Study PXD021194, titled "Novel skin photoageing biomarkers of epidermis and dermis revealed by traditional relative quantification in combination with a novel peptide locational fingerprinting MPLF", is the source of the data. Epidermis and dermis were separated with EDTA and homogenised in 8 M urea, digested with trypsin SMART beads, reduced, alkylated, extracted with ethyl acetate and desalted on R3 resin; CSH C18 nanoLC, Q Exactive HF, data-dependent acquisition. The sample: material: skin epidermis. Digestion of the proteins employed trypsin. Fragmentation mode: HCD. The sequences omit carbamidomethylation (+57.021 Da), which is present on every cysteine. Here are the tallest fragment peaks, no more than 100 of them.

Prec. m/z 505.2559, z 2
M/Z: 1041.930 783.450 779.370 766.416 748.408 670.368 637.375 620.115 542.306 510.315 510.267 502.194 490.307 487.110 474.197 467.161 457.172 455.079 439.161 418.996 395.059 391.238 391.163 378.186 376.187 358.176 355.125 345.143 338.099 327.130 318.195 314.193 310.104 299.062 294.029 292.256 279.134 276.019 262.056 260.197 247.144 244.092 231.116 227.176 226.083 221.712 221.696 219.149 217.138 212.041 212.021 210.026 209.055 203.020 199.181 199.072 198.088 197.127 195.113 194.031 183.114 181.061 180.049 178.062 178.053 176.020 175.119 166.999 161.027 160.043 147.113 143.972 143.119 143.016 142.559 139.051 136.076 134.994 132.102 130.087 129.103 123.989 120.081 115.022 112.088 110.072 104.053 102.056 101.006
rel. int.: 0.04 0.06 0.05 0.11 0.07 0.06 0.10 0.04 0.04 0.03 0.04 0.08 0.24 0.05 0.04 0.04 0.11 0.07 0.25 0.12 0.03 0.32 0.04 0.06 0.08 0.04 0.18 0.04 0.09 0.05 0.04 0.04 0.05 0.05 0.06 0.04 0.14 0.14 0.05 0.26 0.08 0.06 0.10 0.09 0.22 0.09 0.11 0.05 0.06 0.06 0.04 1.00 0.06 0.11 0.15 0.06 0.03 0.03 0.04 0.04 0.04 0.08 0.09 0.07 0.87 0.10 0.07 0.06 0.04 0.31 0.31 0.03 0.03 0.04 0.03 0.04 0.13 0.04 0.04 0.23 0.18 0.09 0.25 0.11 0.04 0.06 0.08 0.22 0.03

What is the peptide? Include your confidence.
ENEFVMLK [very high, 99%]

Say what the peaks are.
391.238,y3
147.113,y1
260.197,y2
120.081,immonium F
490.307,y4
130.087,y1-NH3
102.056,a1
226.083,b2-H2O
129.103,y1-H2O
355.125,b3-H2O
766.416,y6
637.375,y5
376.187,int(EFV)
502.194,b4-H2O
104.053,immonium M
748.408,y6-H2O
378.186,int(FVM)
244.092,b2
358.176,int(EFV-H2O)
391.163,int(NEF)
345.143,a3

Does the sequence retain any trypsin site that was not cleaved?
No missed sites.

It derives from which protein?
Keratin, type II cytoskeletal 5 (KRT5, P13647), residues 269 to 276.

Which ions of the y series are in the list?
y1, y2, y3, y4, y5 and y6.